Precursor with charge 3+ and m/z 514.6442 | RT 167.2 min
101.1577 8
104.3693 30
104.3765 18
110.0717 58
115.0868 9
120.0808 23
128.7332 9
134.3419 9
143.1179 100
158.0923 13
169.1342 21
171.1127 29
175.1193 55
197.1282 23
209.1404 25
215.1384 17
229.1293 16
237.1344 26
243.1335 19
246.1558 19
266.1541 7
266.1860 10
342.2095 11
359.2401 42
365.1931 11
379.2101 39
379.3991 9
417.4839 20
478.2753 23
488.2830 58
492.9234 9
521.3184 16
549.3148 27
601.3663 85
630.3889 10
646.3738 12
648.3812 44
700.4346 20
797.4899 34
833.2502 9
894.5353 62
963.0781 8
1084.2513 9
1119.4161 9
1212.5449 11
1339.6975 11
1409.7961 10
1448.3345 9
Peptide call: AVLQHVPPVLELAR (99%)
Elemental formula: C71H120N20O18 | Calculated mass: 1540.9089 Da | Precursor error: +1.2 ppm | Explained intensity: 79% | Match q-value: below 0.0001 | Taxon: Bordetella bronchiseptica | Precursor neutral mass: 1540.911 Da
Fragment annotation: 110.0717 is imm(H), 143.1179 is a2, 158.0923 is y1-NH3, 169.1342 is VP-CO internal, 171.1127 is b2, 175.1193 is y1, 197.1282 is VP internal, 209.1404 is HV-CO internal, 215.1384 is LE-CO internal, 229.1293 is y2-NH3, 237.1344 is HV internal, 243.1335 is LE internal, 246.1558 is y2, 266.1541 is b5-H2O++, 266.1860 is b3-H2O, 342.2095 is y3-NH3, 359.2401 is y3, 365.1931 is QHV internal, 379.2101 is LQH internal, 478.2753 is VLQH internal, 488.2830 is y4, 521.3184 is a5, 549.3148 is b5, 601.3663 is y5, 648.3812 is b6, 700.4346 is y6, 797.4899 is y7, 894.5353 is y8

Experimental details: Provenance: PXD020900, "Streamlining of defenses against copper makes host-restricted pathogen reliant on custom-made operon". The sample derives from Bordetella bronchiseptica. Experimental condition: material: cells; medium: Stainer-Scholte medium. Protein cleavage by trypsin. Measurements were performed with Q Exactive as the instrument.